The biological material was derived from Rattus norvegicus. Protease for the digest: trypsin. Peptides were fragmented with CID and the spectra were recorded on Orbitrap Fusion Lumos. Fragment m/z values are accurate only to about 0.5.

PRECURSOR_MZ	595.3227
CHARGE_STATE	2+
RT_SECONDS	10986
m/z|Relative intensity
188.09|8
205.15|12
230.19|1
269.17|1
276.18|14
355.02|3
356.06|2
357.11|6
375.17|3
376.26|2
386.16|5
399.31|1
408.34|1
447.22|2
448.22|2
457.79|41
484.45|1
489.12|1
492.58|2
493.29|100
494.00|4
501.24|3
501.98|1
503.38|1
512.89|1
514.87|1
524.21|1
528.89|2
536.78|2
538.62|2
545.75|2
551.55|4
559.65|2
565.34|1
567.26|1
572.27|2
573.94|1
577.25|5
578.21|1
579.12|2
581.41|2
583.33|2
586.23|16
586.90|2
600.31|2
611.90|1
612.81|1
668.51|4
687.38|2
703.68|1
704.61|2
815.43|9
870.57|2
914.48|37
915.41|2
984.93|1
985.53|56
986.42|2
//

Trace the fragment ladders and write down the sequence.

Taking the precursor at m/z 595.3227 with its charge of 2+, we get a neutral mass of 1188.631 Da.

y series, C-terminal residue first, counted from water plus a proton (19.018):
y1 205.15: +186.13 = W
y2 276.18: +71.03 = A
y3 375.17: +98.99 = V
MH+ - last y ion: 814.47 = an unread stretch

b series, N-terminal residue first, counted from a proton (1.007):
b ion 386.16: +385.15 = perhaps R, or G + V, after taking off the terminal +229.16 (order unknown)
b ion 501.24: +115.08 = D
b ion 600.31: +99.07 = V
b ion 687.38: +87.07 = S
b ion 815.43: +128.05 = Q
b ion 914.48: +99.05 = V
b ion 985.53: +71.05 = A
What is left from the last b ion to MH+ less water: 186.10 = W

Sequence with mass gaps: [385.15]DVSQVAW.

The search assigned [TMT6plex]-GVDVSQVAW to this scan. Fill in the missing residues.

[TMT6plex]-GV weighs 385.253, for the gap of 385.15.
Peptide mass: 1188.634 Da (calculated).

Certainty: secure, 99%
Ion assignments: y1 at 205.15 | y2 at 276.18 | y3-H2O at 357.11 | y3 at 375.17 | b2 at 386.16 | b3 at 501.24 | y5-H2O at 572.27 | b4-NH3 at 583.33 | precursor-H2O^2+ at 586.23 | b4 at 600.31 | b5 at 687.38 | b6 at 815.43 | b7 at 914.48 | b7 isotope at 915.41 | b8 at 985.53 | b8 isotope at 986.42